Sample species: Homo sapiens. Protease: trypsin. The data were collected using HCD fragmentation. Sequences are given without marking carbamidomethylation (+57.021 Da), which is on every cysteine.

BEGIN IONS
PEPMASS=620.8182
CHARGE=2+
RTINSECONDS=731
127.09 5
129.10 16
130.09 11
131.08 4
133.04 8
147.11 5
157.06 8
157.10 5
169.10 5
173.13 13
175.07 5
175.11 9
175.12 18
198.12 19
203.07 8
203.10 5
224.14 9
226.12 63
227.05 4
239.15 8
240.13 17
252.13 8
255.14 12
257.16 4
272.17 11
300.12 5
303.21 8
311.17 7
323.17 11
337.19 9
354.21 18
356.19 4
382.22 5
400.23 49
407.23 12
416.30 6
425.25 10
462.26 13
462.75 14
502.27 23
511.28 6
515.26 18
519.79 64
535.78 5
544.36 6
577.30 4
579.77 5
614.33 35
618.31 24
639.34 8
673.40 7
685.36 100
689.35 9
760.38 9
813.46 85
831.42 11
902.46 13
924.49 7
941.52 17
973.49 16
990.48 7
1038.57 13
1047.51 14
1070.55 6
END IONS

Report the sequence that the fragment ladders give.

Taking the precursor at m/z 620.8182 with its charge of 2+, we get a neutral mass of 1239.622 Da.

The y ladder begins at 19.018 (water plus a proton) and is read from the C-terminus:
y1 175.12: +156.10 = R
y2 272.17: +97.05 = P
y3 400.23: +128.06 = Q
y4 515.26: +115.03 = D
y5 614.33: +99.07 = V
y6 685.36: +71.03 = A
y7 813.46: +128.10 = K
y8 941.52: +128.06 = Q
y9 1038.57: +97.05 = P
Whole peptide (MH+) minus the last y ion: 202.06 = possibly A + M, or D + S

Stepping through the b ions from the N-terminus, beginning from a proton (1.007):
b2 203.07: +202.06 = possibly A + M, or D + S
b3 300.12: +97.05 = P

Reading, N- to C-terminus: <202.06>PQKAVDQPR (unresolved stretches are given as masses).

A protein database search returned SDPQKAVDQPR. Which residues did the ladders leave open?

SD weighs 202.059, for the gap of 202.06.
Calculated mass 1239.621 Da; observed 1239.622 Da.

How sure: 99%
Interpreted peaks:
- y1, 175.12
- y2, 272.17
- y3, 400.23
- y4, 515.26
- y5, 614.33
- y6, 685.36
- y7, 813.46
- y7 2+, 407.23
- y8, 941.52
- y9, 1038.57
- y9 2+, 519.79
- y10 2+, 577.30
- b2, 203.07
- b3, 300.12
- y2-NH3, 255.14
- y3-H2O, 382.22
- y8-NH3, 924.49
- y8-H2O 2+, 462.26
- y8-NH3 2+, 462.75
- y9-NH3 2+, 511.28
- a2, 175.07
- int PQ-CO, 198.12
- int PQ, 226.12
- int QK, 257.16
- int PQK, 354.21
- int PQKA, 425.25
- int PQKAVD, 639.34